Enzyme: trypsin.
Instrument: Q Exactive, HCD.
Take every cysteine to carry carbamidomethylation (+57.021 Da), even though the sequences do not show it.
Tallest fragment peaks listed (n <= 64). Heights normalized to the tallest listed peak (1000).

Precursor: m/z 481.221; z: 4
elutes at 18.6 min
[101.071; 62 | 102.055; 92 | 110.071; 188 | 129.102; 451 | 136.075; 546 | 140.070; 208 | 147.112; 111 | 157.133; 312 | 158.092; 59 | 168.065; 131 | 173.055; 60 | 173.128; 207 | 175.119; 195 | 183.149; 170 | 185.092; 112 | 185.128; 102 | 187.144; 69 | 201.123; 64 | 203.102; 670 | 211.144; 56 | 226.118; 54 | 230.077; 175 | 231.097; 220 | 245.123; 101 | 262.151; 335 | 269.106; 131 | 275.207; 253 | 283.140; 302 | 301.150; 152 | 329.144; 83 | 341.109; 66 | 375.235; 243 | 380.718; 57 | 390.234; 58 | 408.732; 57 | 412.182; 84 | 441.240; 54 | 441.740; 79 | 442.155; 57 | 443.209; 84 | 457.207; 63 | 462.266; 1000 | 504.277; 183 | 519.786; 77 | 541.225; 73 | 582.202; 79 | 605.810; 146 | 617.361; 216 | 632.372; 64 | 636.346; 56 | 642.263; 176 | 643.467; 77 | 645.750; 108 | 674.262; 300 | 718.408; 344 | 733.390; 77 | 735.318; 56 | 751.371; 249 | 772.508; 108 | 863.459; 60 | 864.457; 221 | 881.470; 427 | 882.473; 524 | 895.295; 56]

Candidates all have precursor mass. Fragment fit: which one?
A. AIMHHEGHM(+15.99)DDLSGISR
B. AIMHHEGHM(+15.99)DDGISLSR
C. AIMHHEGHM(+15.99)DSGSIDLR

B
How many b and y ions match? 8 for A, 10 for B and 4 for C.

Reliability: probable, 90%
Next best: AIM(+15.99)HHEGHMDDGISLSR (unlikely, 10%)
Fragment assignments (top candidate): imm(E) (102.055) | imm(H) (110.071) | a2 (157.133) | y1-NH3 (158.092) | y1 (175.119) | b2 (185.128) | y2-NH3 (245.123) | y2 (262.151) | y3 (375.235) | b8++ (457.207) | y4 (462.266) | y6 (632.372) | b11++ (645.750) | b12++ (674.262) | y13++ (735.318)
Likely interfering peptide: TEGDGVYTLNDKK (3+), giving y1 (147.112) | b2 (231.097) | y2 (275.207) | y3 (390.234) | y4 (504.277) | y5 (617.361) | y6 (718.408) | y7 (881.470)